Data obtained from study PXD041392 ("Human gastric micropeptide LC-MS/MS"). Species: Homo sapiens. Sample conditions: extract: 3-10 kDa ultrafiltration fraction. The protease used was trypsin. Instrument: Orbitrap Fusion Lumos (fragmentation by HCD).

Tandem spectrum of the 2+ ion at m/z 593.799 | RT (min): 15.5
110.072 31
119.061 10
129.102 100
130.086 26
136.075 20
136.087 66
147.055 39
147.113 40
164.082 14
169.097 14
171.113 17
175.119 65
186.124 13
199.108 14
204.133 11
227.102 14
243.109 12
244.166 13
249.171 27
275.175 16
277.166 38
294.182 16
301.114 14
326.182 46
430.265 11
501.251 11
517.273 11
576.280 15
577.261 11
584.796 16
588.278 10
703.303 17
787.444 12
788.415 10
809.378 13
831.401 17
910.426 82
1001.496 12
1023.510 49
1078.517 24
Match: (+26.02)-HLTYENVER
Estimated probability: 0.55
Competing matches: none of these - 0.45
Precursor neutral mass: 1185.583 Da
Peak labels:
110.072 31 = imm H
119.061 10 = unknown
129.102 100 = unknown
130.086 26 = unknown
136.075 20 = imm Y
136.087 66 = a1
147.055 39 = unknown
147.113 40 = unknown
164.082 14 = b1
169.097 14 = unknown
171.113 17 = unknown
175.119 65 = y1
186.124 13 = unknown
199.108 14 = unknown
204.133 11 = unknown
227.102 14 = unknown
243.109 12 = unknown
244.166 13 = unknown
249.171 27 = a2
275.175 16 = unknown
277.166 38 = b2
294.182 16 = unknown
301.114 14 = unknown
326.182 46 = unknown
430.265 11 = unknown
501.251 11 = unknown
517.273 11 = y4
576.280 15 = unknown
577.261 11 = unknown
584.796 16 = prec-H2O(2+)
588.278 10 = unknown
703.303 17 = unknown
787.444 12 = unknown
788.415 10 = unknown
809.378 13 = y6
831.401 17 = unknown
910.426 82 = y7
1001.496 12 = unknown
1023.510 49 = y8
1078.517 24 = unknown